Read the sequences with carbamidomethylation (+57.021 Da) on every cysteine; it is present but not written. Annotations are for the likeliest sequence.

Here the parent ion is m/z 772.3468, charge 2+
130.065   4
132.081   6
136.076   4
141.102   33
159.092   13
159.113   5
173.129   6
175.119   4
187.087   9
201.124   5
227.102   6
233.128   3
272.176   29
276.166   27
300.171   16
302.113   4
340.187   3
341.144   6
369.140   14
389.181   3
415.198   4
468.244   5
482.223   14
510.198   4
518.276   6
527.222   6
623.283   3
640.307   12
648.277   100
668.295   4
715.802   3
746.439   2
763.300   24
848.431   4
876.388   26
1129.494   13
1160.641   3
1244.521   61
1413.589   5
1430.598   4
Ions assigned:
175.119	y1 +R
276.166	y2 +T
648.277	y5 +PCD
763.300	y6 +D
876.388	y7 +I
1129.494	y10 +D[Dehydrated]GV
1244.521	y11 +D
1430.598	y12 +W
715.802	y12²⁺
300.171	b2 +LW
415.198	b3 +D
272.176	a2
302.113	internal-WD
369.140	internal-DD[Dehydrated]GV
159.092	immonium W
Proposed peptide: LWDD[Dehydrated]GVIDPCDTR
Confidence: 0.85
Modifications: dehydration on D4

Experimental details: The analysed material came from Arabidopsis thaliana. Roots labeled with 150 µM biotin for 1 h; streptavidin bead enrichment of biotinylated proteins, SDS-PAGE in-gel trypsin digest, C18 StageTip cleanup; nanoLC-MS/MS on Q Exactive HF, DDA top10 HCD. Conditions of this sample: strain: Col-0; material: root; treatment: biotin 150 µM, 1 h; extract: streptavidin pull-down of biotinylated proteins. The proteins had been digested by trypsin. Instrument | Q Exactive HF. Fragment peaks have been charge-reduced to 1+ wherever their charge could be determined.